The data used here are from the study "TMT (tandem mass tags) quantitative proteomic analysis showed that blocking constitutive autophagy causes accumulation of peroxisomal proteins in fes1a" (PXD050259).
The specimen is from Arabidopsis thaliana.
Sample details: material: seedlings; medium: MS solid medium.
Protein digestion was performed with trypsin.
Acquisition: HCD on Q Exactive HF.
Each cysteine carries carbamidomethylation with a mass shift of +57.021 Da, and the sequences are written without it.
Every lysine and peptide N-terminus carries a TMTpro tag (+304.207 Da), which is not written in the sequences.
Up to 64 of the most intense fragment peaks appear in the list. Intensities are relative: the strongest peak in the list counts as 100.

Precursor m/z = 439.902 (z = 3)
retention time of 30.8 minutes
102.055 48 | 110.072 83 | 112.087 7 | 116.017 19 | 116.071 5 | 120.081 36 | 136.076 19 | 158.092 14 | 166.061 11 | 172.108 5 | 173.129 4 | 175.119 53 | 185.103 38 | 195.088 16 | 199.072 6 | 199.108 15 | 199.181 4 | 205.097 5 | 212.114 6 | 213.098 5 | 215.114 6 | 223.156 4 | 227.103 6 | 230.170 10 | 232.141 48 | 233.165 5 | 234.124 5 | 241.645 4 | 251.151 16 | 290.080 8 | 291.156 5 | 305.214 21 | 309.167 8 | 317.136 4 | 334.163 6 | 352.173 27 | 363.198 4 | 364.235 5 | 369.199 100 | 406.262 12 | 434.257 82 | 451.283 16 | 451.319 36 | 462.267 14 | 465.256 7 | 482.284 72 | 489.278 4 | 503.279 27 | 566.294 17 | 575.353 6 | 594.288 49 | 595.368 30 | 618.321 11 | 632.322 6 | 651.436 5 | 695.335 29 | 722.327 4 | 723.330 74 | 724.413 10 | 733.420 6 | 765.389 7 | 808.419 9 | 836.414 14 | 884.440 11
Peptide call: ECELIHGR
Chance of being right: 0.99
Calculated mass: 1316.6832 Da
Matched intensity: 73%
Stretches of unproven order: none
Peaks accounted for:
m/z 102.055: Imm-E
m/z 110.072: Imm-H
m/z 112.087: Imm-R-NH3
m/z 158.092: y1-NH3
m/z 175.119: y1
m/z 185.103: y3++
m/z 195.088: int. HG
m/z 215.114: y2-NH3
m/z 223.156: int. IH-CO
m/z 232.141: y2
m/z 241.645: y4++
m/z 251.151: int. IH
m/z 290.080: int. CE
m/z 305.214: whole tag
m/z 352.173: y3-NH3
m/z 364.235: int. LIH
m/z 369.199: y3
m/z 406.262: a1
m/z 434.257: b1
m/z 465.256: y4-NH3
m/z 482.284: y4
m/z 566.294: a2
m/z 594.288: b2
m/z 595.368: y5
m/z 695.335: a3
m/z 723.330: b3
m/z 724.413: y6
m/z 808.419: a4
m/z 836.414: b4
m/z 884.440: y7